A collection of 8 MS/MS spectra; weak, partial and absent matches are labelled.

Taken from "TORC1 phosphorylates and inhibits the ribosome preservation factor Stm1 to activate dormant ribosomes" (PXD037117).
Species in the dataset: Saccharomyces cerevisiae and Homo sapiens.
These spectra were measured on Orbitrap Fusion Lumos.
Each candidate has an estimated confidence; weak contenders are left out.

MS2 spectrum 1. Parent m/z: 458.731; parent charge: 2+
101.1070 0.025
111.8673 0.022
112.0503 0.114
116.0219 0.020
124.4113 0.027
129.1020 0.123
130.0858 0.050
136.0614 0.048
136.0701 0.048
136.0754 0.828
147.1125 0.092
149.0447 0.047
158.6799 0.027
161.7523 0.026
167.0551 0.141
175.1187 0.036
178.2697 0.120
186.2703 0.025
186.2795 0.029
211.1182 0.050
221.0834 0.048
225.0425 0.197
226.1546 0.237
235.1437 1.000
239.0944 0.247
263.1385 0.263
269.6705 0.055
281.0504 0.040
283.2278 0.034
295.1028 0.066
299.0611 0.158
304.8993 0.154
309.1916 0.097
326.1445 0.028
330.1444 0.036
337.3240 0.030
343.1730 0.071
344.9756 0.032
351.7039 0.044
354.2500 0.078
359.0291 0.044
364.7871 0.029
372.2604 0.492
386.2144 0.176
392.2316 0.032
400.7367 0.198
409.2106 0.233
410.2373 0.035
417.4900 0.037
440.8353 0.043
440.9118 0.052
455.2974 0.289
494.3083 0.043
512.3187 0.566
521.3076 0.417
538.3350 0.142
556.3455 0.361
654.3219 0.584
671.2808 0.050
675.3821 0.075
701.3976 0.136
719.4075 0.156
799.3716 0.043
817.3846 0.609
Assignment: VYTT[+79.9663]PKK
Assignment confidence: 99%
Matched intensity: 54%
Precursor neutral mass: 915.447 Da
Interpreted peaks:
101.1070 0.025 "K immonium"
111.8673 0.022 "?"
112.0503 0.114 "?"
116.0219 0.020 "?"
124.4113 0.027 "?"
129.1020 0.123 "y1-H2O"
130.0858 0.050 "y1-NH3"
136.0614 0.048 "?"
136.0701 0.048 "?"
136.0754 0.828 "Y immonium"
147.1125 0.092 "y1"
149.0447 0.047 "?"
158.6799 0.027 "?"
161.7523 0.026 "?"
167.0551 0.141 "?"
175.1187 0.036 "?"
178.2697 0.120 "?"
186.2703 0.025 "?"
186.2795 0.029 "?"
211.1182 0.050 "?"
221.0834 0.048 "?"
225.0425 0.197 "?"
226.1546 0.237 "internal PK"
235.1437 1.000 "a2"
239.0944 0.247 "?"
263.1385 0.263 "b2"
269.6705 0.055 "?"
281.0504 0.040 "?"
283.2278 0.034 "?"
295.1028 0.066 "?"
299.0611 0.158 "?"
304.8993 0.154 "?"
309.1916 0.097 "?"
326.1445 0.028 "?"
330.1444 0.036 "?"
337.3240 0.030 "?"
343.1730 0.071 "?"
344.9756 0.032 "?"
351.7039 0.044 "?"
354.2500 0.078 "y3-H2O"
359.0291 0.044 "?"
364.7871 0.029 "?"
372.2604 0.492 "y3"
386.2144 0.176 "?"
392.2316 0.032 "?"
400.7367 0.198 "?"
409.2106 0.233 "?"
410.2373 0.035 "?"
417.4900 0.037 "?"
440.8353 0.043 "?"
440.9118 0.052 "?"
455.2974 0.289 "y4-H3PO4"
494.3083 0.043 "?"
512.3187 0.566 "?"
521.3076 0.417 "?"
538.3350 0.142 "?"
556.3455 0.361 "y5-H3PO4"
654.3219 0.584 "y5"
671.2808 0.050 "?"
675.3821 0.075 "?"
701.3976 0.136 "?"
719.4075 0.156 "y6-H3PO4"
799.3716 0.043 "y6-H2O"
817.3846 0.609 "y6"

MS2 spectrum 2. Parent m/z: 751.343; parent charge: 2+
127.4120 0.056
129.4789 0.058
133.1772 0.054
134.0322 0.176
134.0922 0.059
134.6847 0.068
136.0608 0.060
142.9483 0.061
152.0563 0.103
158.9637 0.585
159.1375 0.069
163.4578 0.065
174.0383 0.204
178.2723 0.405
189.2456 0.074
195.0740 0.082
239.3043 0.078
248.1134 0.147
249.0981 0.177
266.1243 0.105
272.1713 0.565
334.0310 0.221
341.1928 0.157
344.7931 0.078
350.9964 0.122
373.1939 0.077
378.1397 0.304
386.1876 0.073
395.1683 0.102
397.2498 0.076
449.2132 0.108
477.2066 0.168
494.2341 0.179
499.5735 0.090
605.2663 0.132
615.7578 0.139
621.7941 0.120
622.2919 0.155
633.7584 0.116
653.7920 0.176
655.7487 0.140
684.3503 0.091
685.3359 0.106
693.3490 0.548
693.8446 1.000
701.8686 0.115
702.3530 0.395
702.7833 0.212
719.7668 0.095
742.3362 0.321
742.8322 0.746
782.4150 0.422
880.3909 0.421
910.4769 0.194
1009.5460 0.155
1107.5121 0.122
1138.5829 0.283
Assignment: QHEVQPESKS[+79.9663]PR
Assignment confidence: 95%
Matched intensity: 48%
Precursor neutral mass: 1500.671 Da
Interpreted peaks:
127.4120 0.056 "?"
129.4789 0.058 "?"
133.1772 0.054 "?"
134.0322 0.176 "?"
134.0922 0.059 "?"
134.6847 0.068 "?"
136.0608 0.060 "?"
142.9483 0.061 "?"
152.0563 0.103 "?"
158.9637 0.585 "?"
159.1375 0.069 "?"
163.4578 0.065 "?"
174.0383 0.204 "?"
178.2723 0.405 "?"
189.2456 0.074 "?"
195.0740 0.082 "?"
239.3043 0.078 "?"
248.1134 0.147 "b2-H2O"
249.0981 0.177 "b2-NH3"
266.1243 0.105 "b2"
272.1713 0.565 "y2"
334.0310 0.221 "?"
341.1928 0.157 "y3-H3PO4"
344.7931 0.078 "?"
350.9964 0.122 "?"
373.1939 0.077 "?"
378.1397 0.304 "b3-NH3"
386.1876 0.073 "?"
395.1683 0.102 "b3"
397.2498 0.076 "?"
449.2132 0.108 "?"
477.2066 0.168 "b4-NH3"
494.2341 0.179 "b4"
499.5735 0.090 "?"
605.2663 0.132 "b5-NH3"
615.7578 0.139 "b10++"
621.7941 0.120 "?"
622.2919 0.155 "b5"
633.7584 0.116 "?"
653.7920 0.176 "?"
655.7487 0.140 "?"
684.3503 0.091 "?"
685.3359 0.106 "?"
693.3490 0.548 "?"
693.8446 1.000 "?"
701.8686 0.115 "?"
702.3530 0.395 "prec-H3PO4++"
702.7833 0.212 "?"
719.7668 0.095 "?"
742.3362 0.321 "prec-H2O++"
742.8322 0.746 "prec-NH3++"
782.4150 0.422 "y7-H3PO4"
880.3909 0.421 "y7"
910.4769 0.194 "y8-H3PO4"
1009.5460 0.155 "y9-H3PO4"
1107.5121 0.122 "y9"
1138.5829 0.283 "y10-H3PO4"

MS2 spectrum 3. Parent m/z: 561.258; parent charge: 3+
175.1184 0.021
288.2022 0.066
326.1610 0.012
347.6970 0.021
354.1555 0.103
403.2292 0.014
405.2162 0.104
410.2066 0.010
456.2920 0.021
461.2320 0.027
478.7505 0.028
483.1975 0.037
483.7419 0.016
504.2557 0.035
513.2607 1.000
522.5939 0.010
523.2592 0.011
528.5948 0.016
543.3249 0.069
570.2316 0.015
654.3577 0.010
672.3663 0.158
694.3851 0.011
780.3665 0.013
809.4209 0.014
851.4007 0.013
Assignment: none found
Precursor neutral mass: 1680.752 Da

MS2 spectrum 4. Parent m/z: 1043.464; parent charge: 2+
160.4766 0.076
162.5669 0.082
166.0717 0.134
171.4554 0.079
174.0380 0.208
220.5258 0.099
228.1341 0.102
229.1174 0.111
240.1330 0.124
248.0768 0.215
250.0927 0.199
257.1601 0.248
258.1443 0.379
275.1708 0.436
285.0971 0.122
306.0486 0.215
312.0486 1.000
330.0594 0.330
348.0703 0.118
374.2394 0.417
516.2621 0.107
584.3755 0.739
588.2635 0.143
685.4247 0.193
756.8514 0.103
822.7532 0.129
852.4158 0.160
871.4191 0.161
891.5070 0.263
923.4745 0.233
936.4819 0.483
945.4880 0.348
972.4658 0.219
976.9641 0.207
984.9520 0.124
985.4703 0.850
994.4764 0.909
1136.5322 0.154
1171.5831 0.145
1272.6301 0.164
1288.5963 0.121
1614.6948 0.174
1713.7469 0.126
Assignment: VESGSQQTS[+79.9663]IHS[+79.9663]TPIVQK
Assignment confidence: 75%
Other candidates: VESGSQQTS[+79.9663]IHST[+79.9663]PIVQK, probability 10%; VESGSQQT[+79.9663]SIHS[+79.9663]TPIVQK, probability 10%
The site of the modification is ambiguous.
Precursor neutral mass: 2084.913 Da
Interpreted peaks, assuming the first:
160.4766 0.076 "?"
162.5669 0.082 "?"
166.0717 0.134 "?"
171.4554 0.079 "?"
174.0380 0.208 "?"
220.5258 0.099 "?"
228.1341 0.102 "internal VQ"
229.1174 0.111 "b2"
240.1330 0.124 "?"
248.0768 0.215 "?"
250.0927 0.199 "?"
257.1601 0.248 "y2-H2O"
258.1443 0.379 "y2-NH3"
275.1708 0.436 "y2"
285.0971 0.122 "?"
306.0486 0.215 "?"
312.0486 1.000 "?"
330.0594 0.330 "?"
348.0703 0.118 "?"
374.2394 0.417 "y3"
516.2621 0.107 "?"
584.3755 0.739 "y5"
588.2635 0.143 "b6"
685.4247 0.193 "y6"
756.8514 0.103 "?"
822.7532 0.129 "?"
852.4158 0.160 "y7"
871.4191 0.161 "?"
891.5070 0.263 "y8-H3PO4"
923.4745 0.233 "?"
936.4819 0.483 "?"
945.4880 0.348 "?"
972.4658 0.219 "y8-NH3"
976.9641 0.207 "?"
984.9520 0.124 "?"
985.4703 0.850 "?"
994.4764 0.909 "prec-H3PO4++"
1136.5322 0.154 "b11-H3PO4"
1171.5831 0.145 "y10-H3PO4"
1272.6301 0.164 "y11-H3PO4"
1288.5963 0.121 "?"
1614.6948 0.174 "b15-H3PO4"
1713.7469 0.126 "y14"

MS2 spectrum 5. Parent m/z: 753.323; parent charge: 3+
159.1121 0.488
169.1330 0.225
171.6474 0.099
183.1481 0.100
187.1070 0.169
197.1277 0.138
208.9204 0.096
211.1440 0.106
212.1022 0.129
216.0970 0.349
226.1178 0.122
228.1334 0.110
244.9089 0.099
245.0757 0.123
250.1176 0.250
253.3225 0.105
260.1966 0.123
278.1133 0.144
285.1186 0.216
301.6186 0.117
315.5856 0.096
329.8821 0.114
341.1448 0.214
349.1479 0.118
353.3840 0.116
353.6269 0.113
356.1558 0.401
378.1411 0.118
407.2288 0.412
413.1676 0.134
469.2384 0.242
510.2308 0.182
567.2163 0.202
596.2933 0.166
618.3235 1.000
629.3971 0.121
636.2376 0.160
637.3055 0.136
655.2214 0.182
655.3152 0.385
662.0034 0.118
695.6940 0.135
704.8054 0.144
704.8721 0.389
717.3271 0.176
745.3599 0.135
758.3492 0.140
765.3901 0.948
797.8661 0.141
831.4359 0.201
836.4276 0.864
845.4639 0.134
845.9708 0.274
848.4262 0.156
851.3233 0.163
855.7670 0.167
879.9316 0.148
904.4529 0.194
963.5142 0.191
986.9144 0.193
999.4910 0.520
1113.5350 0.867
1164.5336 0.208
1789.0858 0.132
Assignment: TNS[+79.9663]AISQS[+79.9663]PVNYAFPNPYK
Assignment confidence: 60%
Other candidates: TNS[+79.9663]AIS[+79.9663]QSPVNYAFPNPYK, probability 30%
The site of the modification is ambiguous.
Precursor neutral mass: 2256.947 Da
Interpreted peaks, assuming the first:
159.1121 0.488 "?"
169.1330 0.225 "internal PV-CO"
171.6474 0.099 "?"
183.1481 0.100 "?"
187.1070 0.169 "?"
197.1277 0.138 "internal PV"
208.9204 0.096 "?"
211.1440 0.106 "?"
212.1022 0.129 "internal PN"
216.0970 0.349 "b2"
226.1178 0.122 "?"
228.1334 0.110 "?"
244.9089 0.099 "?"
245.0757 0.123 "?"
250.1176 0.250 "internal NY-CO"
253.3225 0.105 "?"
260.1966 0.123 "?"
278.1133 0.144 "internal NY"
285.1186 0.216 "b3-H3PO4"
301.6186 0.117 "?"
315.5856 0.096 "?"
329.8821 0.114 "?"
341.1448 0.214 "?"
349.1479 0.118 "internal NYA"
353.3840 0.116 "?"
353.6269 0.113 "?"
356.1558 0.401 "b4-H3PO4"
378.1411 0.118 "?"
407.2288 0.412 "y3"
413.1676 0.134 "?"
469.2384 0.242 "b5-H3PO4"
510.2308 0.182 "?"
567.2163 0.202 "b5"
596.2933 0.166 "?"
618.3235 1.000 "y5"
629.3971 0.121 "?"
636.2376 0.160 "b6-H2O"
637.3055 0.136 "?"
655.2214 0.182 "?"
655.3152 0.385 "?"
662.0034 0.118 "?"
695.6940 0.135 "?"
704.8054 0.144 "?"
704.8721 0.389 "?"
717.3271 0.176 "?"
745.3599 0.135 "?"
758.3492 0.140 "?"
765.3901 0.948 "y6"
797.8661 0.141 "?"
831.4359 0.201 "?"
836.4276 0.864 "y7"
845.4639 0.134 "?"
845.9708 0.274 "?"
848.4262 0.156 "?"
851.3233 0.163 "b8-H3PO4"
855.7670 0.167 "?"
879.9316 0.148 "?"
904.4529 0.194 "?"
963.5142 0.191 "?"
986.9144 0.193 "?"
999.4910 0.520 "y8"
1113.5350 0.867 "y9"
1164.5336 0.208 "?"
1789.0858 0.132 "?"

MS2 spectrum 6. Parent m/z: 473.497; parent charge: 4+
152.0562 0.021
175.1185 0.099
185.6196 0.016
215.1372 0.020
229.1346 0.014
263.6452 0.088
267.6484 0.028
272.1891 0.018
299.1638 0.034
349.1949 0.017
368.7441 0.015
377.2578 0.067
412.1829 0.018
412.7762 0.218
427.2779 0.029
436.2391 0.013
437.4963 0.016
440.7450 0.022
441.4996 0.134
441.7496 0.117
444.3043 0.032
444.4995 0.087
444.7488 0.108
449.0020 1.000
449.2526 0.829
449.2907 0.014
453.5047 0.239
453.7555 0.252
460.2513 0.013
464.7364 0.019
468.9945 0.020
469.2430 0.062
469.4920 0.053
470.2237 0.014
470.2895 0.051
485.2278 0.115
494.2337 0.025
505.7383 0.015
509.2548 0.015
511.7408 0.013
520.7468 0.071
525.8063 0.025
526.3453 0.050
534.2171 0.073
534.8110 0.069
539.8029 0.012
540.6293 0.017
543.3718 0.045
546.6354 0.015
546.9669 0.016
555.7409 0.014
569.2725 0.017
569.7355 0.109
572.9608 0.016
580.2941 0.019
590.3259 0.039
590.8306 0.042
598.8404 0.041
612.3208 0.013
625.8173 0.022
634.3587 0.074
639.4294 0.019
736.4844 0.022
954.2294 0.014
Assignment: GRRSS[+79.9663]AQEDAPIVIRR
Assignment confidence: 75%
Other candidates: GRRS[+79.9663]SAQEDAPIVIRR, probability 20%
The site of the modification is ambiguous.
Precursor neutral mass: 1889.959 Da
Interpreted peaks, assuming the first:
152.0562 0.021 "?"
175.1185 0.099 "y1"
185.6196 0.016 "b3++"
215.1372 0.020 "?"
229.1346 0.014 "b4++"
263.6452 0.088 "b5-H3PO4++"
267.6484 0.028 "?"
272.1891 0.018 "y4++"
299.1638 0.034 "b6-H3PO4++"
349.1949 0.017 "?"
368.7441 0.015 "y6-NH3++"
377.2578 0.067 "y6++"
412.1829 0.018 "b7++"
412.7762 0.218 "y7++"
427.2779 0.029 "y3-NH3"
436.2391 0.013 "?"
437.4963 0.016 "?"
440.7450 0.022 "?"
441.4996 0.134 "?"
441.7496 0.117 "?"
444.3043 0.032 "y3"
444.4995 0.087 "?"
444.7488 0.108 "?"
449.0020 1.000 "prec-H3PO4++++"
449.2526 0.829 "prec-H3PO4++++ M+1"
449.2907 0.014 "?"
453.5047 0.239 "?"
453.7555 0.252 "?"
460.2513 0.013 "?"
464.7364 0.019 "?"
468.9945 0.020 "prec-H2O++++"
469.2430 0.062 "prec-NH3++++"
469.4920 0.053 "prec-NH3++++ M+1"
470.2237 0.014 "?"
470.2895 0.051 "y8++"
485.2278 0.115 "b9-H3PO4++"
494.2337 0.025 "?"
505.7383 0.015 "?"
509.2548 0.015 "?"
511.7408 0.013 "?"
520.7468 0.071 "b10-H3PO4++"
525.8063 0.025 "y9-H2O++"
526.3453 0.050 "y4-NH3"
534.2171 0.073 "b9++"
534.8110 0.069 "y9++"
539.8029 0.012 "?"
540.6293 0.017 "?"
543.3718 0.045 "y4"
546.6354 0.015 "?"
546.9669 0.016 "?"
555.7409 0.014 "?"
569.2725 0.017 "b11-H3PO4++"
569.7355 0.109 "b10++"
572.9608 0.016 "b15+++"
580.2941 0.019 "?"
590.3259 0.039 "y10-NH3++"
590.8306 0.042 "y10-NH3++ M+1"
598.8404 0.041 "y10++"
612.3208 0.013 "?"
625.8173 0.022 "b12-H3PO4++"
634.3587 0.074 "y11++"
639.4294 0.019 "y5-NH3"
736.4844 0.022 "y6-NH3"
954.2294 0.014 "?"

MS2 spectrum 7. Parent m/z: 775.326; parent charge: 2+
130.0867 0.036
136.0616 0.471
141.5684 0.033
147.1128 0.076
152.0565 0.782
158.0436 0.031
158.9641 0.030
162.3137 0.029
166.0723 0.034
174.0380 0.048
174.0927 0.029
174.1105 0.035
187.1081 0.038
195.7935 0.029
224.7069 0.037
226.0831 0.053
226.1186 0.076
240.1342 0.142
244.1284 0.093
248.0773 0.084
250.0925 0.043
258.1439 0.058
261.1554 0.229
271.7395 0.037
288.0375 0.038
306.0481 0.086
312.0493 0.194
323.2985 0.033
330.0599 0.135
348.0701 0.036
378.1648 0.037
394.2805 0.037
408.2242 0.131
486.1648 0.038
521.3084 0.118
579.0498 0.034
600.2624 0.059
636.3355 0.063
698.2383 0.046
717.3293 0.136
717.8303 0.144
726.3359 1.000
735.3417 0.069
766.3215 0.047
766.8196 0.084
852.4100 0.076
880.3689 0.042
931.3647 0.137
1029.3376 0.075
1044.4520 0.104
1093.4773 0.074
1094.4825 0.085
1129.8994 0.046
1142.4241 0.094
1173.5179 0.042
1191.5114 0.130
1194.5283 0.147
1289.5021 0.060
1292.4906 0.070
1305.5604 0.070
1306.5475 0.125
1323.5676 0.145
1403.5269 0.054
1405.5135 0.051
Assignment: KETGS[+79.9663]DSEDLFNK
Assignment confidence: 90%
Other candidates: KET[+79.9663]GSDSEDLFNK, probability 10%
The site of the modification is ambiguous.
Matched intensity: 51%
Precursor neutral mass: 1548.637 Da
Interpreted peaks, assuming the first:
130.0867 0.036 "y1-NH3"
136.0616 0.471 "?"
141.5684 0.033 "?"
147.1128 0.076 "y1"
152.0565 0.782 "?"
158.0436 0.031 "?"
158.9641 0.030 "?"
162.3137 0.029 "?"
166.0723 0.034 "?"
174.0380 0.048 "?"
174.0927 0.029 "?"
174.1105 0.035 "?"
187.1081 0.038 "?"
195.7935 0.029 "?"
224.7069 0.037 "?"
226.0831 0.053 "?"
226.1186 0.076 "?"
240.1342 0.142 "b2-H2O"
244.1284 0.093 "y2-NH3"
248.0773 0.084 "?"
250.0925 0.043 "?"
258.1439 0.058 "b2"
261.1554 0.229 "y2"
271.7395 0.037 "?"
288.0375 0.038 "?"
306.0481 0.086 "?"
312.0493 0.194 "?"
323.2985 0.033 "?"
330.0599 0.135 "?"
348.0701 0.036 "?"
378.1648 0.037 "?"
394.2805 0.037 "?"
408.2242 0.131 "y3"
486.1648 0.038 "?"
521.3084 0.118 "y4"
579.0498 0.034 "?"
600.2624 0.059 "b6-H3PO4"
636.3355 0.063 "y5"
698.2383 0.046 "b6"
717.3293 0.136 "?"
717.8303 0.144 "?"
726.3359 1.000 "prec-H3PO4++"
735.3417 0.069 "?"
766.3215 0.047 "prec-H2O++"
766.8196 0.084 "prec-H2O++ M+1"
852.4100 0.076 "y7"
880.3689 0.042 "?"
931.3647 0.137 "b9-H3PO4"
1029.3376 0.075 "b9"
1044.4520 0.104 "b10-H3PO4"
1093.4773 0.074 "y10-H3PO4"
1094.4825 0.085 "y10-H3PO4 M+1"
1129.8994 0.046 "?"
1142.4241 0.094 "b10"
1173.5179 0.042 "?"
1191.5114 0.130 "b11-H3PO4"
1194.5283 0.147 "y11-H3PO4"
1289.5021 0.060 "b11"
1292.4906 0.070 "?"
1305.5604 0.070 "b12-H3PO4"
1306.5475 0.125 "?"
1323.5676 0.145 "y12-H3PO4"
1403.5269 0.054 "b12"
1405.5135 0.051 "?"

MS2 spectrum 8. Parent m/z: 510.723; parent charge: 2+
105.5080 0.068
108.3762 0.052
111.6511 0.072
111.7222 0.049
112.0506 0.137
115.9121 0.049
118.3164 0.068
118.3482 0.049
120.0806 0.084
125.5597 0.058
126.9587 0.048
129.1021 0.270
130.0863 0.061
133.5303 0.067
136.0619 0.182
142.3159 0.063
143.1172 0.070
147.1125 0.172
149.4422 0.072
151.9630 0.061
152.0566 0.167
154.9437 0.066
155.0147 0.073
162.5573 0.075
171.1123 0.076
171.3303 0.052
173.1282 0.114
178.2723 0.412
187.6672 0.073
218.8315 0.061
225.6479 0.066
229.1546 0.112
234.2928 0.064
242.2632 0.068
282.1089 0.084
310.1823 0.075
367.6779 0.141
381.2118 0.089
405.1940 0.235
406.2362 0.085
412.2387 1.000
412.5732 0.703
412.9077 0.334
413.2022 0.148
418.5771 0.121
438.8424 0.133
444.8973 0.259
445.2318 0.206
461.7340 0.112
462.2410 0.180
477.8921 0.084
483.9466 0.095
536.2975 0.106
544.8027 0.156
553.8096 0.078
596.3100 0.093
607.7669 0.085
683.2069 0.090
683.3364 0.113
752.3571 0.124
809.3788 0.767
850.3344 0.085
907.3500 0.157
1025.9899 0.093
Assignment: LGS[+79.9663]SSQSFK
Assignment confidence: 85%
Other candidates: LGSS[+79.9663]SQSFK, probability 10%
The site of the modification is ambiguous.
Matched intensity: 27%
Precursor neutral mass: 1019.431 Da
Interpreted peaks, assuming the first:
105.5080 0.068 "?"
108.3762 0.052 "?"
111.6511 0.072 "?"
111.7222 0.049 "?"
112.0506 0.137 "?"
115.9121 0.049 "?"
118.3164 0.068 "?"
118.3482 0.049 "?"
120.0806 0.084 "F immonium"
125.5597 0.058 "?"
126.9587 0.048 "?"
129.1021 0.270 "y1-H2O"
130.0863 0.061 "y1-NH3"
133.5303 0.067 "?"
136.0619 0.182 "?"
142.3159 0.063 "?"
143.1172 0.070 "a2"
147.1125 0.172 "y1"
149.4422 0.072 "?"
151.9630 0.061 "?"
152.0566 0.167 "?"
154.9437 0.066 "?"
155.0147 0.073 "?"
162.5573 0.075 "?"
171.1123 0.076 "b2"
171.3303 0.052 "?"
173.1282 0.114 "?"
178.2723 0.412 "?"
187.6672 0.073 "?"
218.8315 0.061 "?"
225.6479 0.066 "?"
229.1546 0.112 "?"
234.2928 0.064 "?"
242.2632 0.068 "?"
282.1089 0.084 "?"
310.1823 0.075 "?"
367.6779 0.141 "?"
381.2118 0.089 "y3"
405.1940 0.235 "y8-H3PO4++"
406.2362 0.085 "?"
412.2387 1.000 "?"
412.5732 0.703 "?"
412.9077 0.334 "?"
413.2022 0.148 "?"
418.5771 0.121 "?"
438.8424 0.133 "?"
444.8973 0.259 "?"
445.2318 0.206 "?"
461.7340 0.112 "prec-H3PO4++"
462.2410 0.180 "?"
477.8921 0.084 "?"
483.9466 0.095 "?"
536.2975 0.106 "?"
544.8027 0.156 "?"
553.8096 0.078 "?"
596.3100 0.093 "y5"
607.7669 0.085 "?"
683.2069 0.090 "?"
683.3364 0.113 "y6"
752.3571 0.124 "y7-H3PO4"
809.3788 0.767 "y8-H3PO4"
850.3344 0.085 "y7"
907.3500 0.157 "y8"
1025.9899 0.093 "?"